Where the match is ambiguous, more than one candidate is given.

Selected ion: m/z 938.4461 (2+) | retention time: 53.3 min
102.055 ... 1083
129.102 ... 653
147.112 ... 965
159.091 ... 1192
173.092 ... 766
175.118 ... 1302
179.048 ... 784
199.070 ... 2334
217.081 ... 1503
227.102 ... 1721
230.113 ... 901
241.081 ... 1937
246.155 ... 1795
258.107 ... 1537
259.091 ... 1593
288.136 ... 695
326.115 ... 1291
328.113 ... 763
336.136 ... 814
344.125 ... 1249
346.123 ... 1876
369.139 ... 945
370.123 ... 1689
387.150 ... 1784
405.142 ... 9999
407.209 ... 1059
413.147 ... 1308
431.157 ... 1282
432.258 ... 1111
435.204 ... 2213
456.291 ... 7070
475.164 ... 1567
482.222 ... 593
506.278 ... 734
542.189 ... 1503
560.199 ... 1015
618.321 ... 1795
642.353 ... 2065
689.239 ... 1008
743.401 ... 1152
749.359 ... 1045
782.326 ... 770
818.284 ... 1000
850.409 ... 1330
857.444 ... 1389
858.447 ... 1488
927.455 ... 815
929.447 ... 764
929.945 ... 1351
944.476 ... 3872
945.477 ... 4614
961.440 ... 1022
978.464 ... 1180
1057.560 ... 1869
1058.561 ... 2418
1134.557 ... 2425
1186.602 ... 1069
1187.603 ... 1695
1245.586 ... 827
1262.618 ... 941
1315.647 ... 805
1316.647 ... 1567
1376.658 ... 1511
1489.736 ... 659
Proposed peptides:
1. QEELNQGVQTMGEWVK (secure, 99%)
Modified residues: none
Elemental formula: C80H126N22O28S
Theoretical neutral mass: 1874.8833 Da
Matched intensity: 29%
Bond coverage: 11 of 15
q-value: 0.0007
Neutral mass: 1874.878 Da
Order not fixed by the main ion series: Q1-E2, G7-V8, G12-E13, W14-V15
Peaks accounted for: 147.112 -> y1, 432.258 -> y3, 618.321 -> y5, 749.359 -> y6, 850.409 -> y7, 978.464 -> y8, 1134.557 -> y10, 1262.618 -> y11, 1376.658 -> y12, 1489.736 -> y13, 258.107 -> b2, 387.150 -> b3, 129.102 -> y1-H2O, 961.440 -> y8-NH3, 1245.586 -> y11-NH3, 241.081 -> b2-NH3, 369.139 -> b3-H2O, 370.123 -> b3-NH3, 482.222 -> b4-H2O, 782.326 -> b7-NH3, 230.113 -> a2, 929.447 -> precursor-H2O^2, 102.055 -> imm. E, 159.091 -> imm. W, 929.945 -> precursor-H2O^2+i

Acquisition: The specimen is from Actinia fragacea. SDT lysis with sonication (tissues homogenised), FASP with trypsin digestion, C18 desalting; nano-LC-MS/MS on PepMap C18 column, Q Exactive HF, positive mode, data-dependent top-15 acquisition. Cleavage enzyme: trypsin. Acquisition details: instrument Q Exactive HF, fragmentation HCD.